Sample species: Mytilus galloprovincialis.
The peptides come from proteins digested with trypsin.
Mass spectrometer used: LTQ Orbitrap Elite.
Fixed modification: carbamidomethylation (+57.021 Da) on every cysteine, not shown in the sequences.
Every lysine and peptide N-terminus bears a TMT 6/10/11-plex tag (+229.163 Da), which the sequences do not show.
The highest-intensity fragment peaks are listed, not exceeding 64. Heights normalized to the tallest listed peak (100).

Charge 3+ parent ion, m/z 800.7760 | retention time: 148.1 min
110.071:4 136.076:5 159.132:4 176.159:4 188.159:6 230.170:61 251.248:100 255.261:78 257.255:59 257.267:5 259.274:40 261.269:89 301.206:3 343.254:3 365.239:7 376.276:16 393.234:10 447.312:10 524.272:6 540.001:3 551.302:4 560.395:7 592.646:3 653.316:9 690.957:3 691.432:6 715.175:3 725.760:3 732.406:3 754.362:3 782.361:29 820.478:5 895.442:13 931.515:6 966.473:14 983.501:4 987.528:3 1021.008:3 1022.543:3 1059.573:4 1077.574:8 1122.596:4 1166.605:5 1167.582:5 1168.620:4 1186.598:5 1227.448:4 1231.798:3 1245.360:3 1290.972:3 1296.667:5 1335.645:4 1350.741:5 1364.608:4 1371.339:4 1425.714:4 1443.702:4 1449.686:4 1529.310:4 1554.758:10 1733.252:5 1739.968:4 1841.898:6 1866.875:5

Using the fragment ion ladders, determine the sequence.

The uncharged mass of the precursor at m/z 800.7760 (3+) is 2399.306 Da.

y series, read from the C-terminus, starting from water plus a proton (19.018):
y1 376.276: +357.258 = K(+229.16)
y2 447.312: +71.036 = A
y3 560.395: +113.083 = L/I
y4 691.432: +131.037 = M
y5 820.478: +129.046 = E
y7 1077.574: +257.096 = possibly C(+57.02) + P, or E + Q (order not shown)
Subtract the last y ion from the whole peptide (MH+): 1322.74 = unidentified residues

Series: b; read from: N-terminus; start: a proton (1.007):
b1 393.234: +392.227 = Y with the terminal +229.16
b2 524.272: +131.038 = M
b3 653.316: +129.044 = E
b4 782.361: +129.045 = E
b5 895.442: +113.081 = L/I
b6 966.473: +71.031 = A

b 966.473 plus y 1077.574 differs from the neutral mass plus two protons by 357.27 = K(+229.16)

Result: YMEELAK[gap 257.096]EMLAK, incomplete where a mass is shown. Any L could be I.

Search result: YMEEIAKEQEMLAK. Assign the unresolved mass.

Gap 257.096 -> EQ (257.101)
Whole peptide: calculated 2399.305 Da, measured 2399.306.

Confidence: 99%
Peaks accounted for:
- 136.076: immonium Y
- 230.170: tag ion
- 365.239: a1+
- 376.276: y1+
- 393.234: b1+
- 447.312: y2+
- 524.272: b2+
- 560.395: y3+
- 653.316: b3+
- 691.432: y4+
- 754.362: a4+
- 782.361: b4+
- 820.478: y5+
- 895.442: b5+
- 931.515: y6-NH3+
- 966.473: b6+
- 1059.573: y7-H2O+
- 1077.574: y7+